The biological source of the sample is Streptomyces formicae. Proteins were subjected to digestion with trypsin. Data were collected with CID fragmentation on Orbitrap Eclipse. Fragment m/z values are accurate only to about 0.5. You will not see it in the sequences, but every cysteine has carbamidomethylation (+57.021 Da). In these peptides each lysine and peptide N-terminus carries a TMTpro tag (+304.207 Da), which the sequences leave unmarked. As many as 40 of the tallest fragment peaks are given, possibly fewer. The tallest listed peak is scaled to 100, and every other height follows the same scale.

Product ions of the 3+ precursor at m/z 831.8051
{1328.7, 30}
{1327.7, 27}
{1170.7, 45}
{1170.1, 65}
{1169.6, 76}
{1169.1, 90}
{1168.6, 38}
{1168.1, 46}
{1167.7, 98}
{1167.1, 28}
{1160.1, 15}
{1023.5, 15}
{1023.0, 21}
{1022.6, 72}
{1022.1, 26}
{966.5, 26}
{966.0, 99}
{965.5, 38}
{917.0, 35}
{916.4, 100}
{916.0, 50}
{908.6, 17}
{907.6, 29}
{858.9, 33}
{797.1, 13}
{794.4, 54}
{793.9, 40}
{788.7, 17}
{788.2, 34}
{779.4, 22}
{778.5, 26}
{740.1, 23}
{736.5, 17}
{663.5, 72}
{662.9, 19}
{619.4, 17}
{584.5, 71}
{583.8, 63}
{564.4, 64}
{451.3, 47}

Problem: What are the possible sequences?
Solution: KNVTDASFDEDVLK
Estimated probability: 99%

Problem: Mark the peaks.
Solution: 451.3 [y1]; 564.4 [y2]; 583.8 [b5^2+]; 619.4 [b6^2+]; 662.9 [b7^2+]; 663.5 [y3]; 736.5 [b8^2+]; 778.5 [y4]; 794.4 [b9^2+]; 858.9 [b10^2+]; 907.6 [y5]; 908.6 [y5 isotope]; 916.4 [b11^2+]; 966.0 [b12^2+]; 1022.1 [b13^2+]; 1022.6 [y6]; 1169.6 [y7]; 1327.7 [y9]

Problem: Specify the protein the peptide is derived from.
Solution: Thioredoxin (KY5_4054, A0A291QBS1), residues 6 to 19.